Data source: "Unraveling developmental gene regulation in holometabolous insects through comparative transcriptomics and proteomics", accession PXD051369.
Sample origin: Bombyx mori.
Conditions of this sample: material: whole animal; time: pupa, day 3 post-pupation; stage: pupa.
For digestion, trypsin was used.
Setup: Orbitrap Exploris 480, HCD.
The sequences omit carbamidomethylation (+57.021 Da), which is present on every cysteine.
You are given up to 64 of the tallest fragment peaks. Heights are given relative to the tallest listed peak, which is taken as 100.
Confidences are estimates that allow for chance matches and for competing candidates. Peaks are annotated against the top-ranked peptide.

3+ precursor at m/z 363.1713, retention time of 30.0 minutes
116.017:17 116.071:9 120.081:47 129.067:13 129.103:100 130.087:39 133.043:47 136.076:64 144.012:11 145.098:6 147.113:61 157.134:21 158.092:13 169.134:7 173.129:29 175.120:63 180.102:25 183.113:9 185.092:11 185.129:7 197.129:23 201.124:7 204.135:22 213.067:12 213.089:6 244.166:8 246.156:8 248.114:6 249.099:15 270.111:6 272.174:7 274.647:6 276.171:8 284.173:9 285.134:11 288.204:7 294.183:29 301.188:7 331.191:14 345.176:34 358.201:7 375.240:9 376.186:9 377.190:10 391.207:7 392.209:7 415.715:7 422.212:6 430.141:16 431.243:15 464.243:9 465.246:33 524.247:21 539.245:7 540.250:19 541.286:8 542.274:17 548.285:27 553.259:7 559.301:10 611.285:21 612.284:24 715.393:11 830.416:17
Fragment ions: 147.113 y1 +K | 294.183 y2 +F | 431.243 y3 +H | 559.301 y4 +Q | 715.393 y6 +GV | 358.201 y6++ | 830.416 y7 +D | 415.715 y7++ | 464.243 y8++ +P | 430.141 b4 | 129.103 y1-H2O | 130.087 y1-NH3 | 276.171 y2-H2O | 542.274 y4-NH3 | 133.043 a1 | 270.111 internal PDG | 120.081 F immonium
ID: CPDGVQHFK (99%)
Modified residues: only the fixed ones; Formula: C47H70N14O14S; Calculated monoisotopic mass: 1086.4917 Da; Precursor error: +0.4 ppm; Cleavages seen: 8 of 8; Source protein: DRK (DRK, F2XHI6); Species: Bombyx mori; Order not fixed by the main ion series: none